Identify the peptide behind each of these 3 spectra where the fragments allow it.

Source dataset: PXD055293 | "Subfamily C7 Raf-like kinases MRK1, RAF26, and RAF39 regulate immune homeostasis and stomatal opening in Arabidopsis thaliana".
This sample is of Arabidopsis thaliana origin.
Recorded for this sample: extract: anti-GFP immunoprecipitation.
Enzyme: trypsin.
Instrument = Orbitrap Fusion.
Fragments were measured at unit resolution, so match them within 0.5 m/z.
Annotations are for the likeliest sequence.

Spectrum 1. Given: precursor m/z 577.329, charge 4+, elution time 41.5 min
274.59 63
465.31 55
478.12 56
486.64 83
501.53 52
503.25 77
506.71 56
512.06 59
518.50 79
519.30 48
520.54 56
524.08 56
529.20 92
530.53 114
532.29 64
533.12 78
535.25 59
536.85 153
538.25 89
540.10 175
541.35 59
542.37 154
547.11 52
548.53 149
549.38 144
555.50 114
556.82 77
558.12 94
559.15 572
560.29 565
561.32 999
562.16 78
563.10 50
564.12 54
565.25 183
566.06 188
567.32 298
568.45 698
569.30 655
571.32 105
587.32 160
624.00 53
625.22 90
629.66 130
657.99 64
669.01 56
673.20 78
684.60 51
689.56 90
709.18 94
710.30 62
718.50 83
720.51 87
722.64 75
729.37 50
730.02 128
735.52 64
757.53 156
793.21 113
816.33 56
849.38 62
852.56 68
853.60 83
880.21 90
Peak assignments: 559.15: b10++, 880.21: b16++, 538.25: y9++, 720.51: y6 or b13-H2O++, 849.38: y7
Putative peptide: RLLLQVAGHKDILEGDPYLR
Probability: 55%
Next best: n/a

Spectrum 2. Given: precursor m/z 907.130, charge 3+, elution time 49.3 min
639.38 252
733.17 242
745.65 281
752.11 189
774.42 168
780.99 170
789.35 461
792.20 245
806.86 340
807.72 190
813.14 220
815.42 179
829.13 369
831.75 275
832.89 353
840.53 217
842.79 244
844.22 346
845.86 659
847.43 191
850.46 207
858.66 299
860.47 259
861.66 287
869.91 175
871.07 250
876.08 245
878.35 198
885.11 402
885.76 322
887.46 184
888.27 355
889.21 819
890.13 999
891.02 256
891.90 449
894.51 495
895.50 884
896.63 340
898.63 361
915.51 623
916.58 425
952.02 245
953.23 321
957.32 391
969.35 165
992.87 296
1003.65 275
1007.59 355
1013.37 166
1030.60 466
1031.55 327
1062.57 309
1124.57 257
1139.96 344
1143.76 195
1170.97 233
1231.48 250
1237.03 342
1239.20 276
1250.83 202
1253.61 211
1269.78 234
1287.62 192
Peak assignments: 845.86: b15++, 915.51: y9, 1030.60: y10, 789.35: b14++, 916.58: y9 M+1, 957.32: b8, 844.22: b7, 1237.03: b23++, 1031.55: y10 M+1, 745.65: b13++
Putative peptide: NTEKLEELGNM[+15.9949]LTSLDPGDSIVVTK
Probability: 90%
Next best: n/a
Bonds covered: 7 of 24

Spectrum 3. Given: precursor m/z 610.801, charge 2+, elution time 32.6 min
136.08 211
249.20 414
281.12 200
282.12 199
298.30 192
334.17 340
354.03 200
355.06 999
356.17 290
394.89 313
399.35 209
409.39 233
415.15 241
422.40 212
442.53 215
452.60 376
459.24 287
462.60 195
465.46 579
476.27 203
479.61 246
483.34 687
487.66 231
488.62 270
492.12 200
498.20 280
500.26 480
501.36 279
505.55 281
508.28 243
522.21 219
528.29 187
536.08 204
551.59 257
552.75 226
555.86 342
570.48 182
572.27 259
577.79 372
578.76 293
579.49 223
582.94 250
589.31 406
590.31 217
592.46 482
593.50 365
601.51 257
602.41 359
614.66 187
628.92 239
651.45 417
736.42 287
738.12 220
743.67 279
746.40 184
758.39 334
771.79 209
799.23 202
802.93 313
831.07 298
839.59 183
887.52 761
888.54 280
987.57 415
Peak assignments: 887.52: y8, 334.17: b3, 758.39: y7, 459.24: y4, 888.54: y8 M+1, 572.27: y5
Putative peptide: M[+15.9949]SVEADINGLR
Probability: 25%
Next best: n/a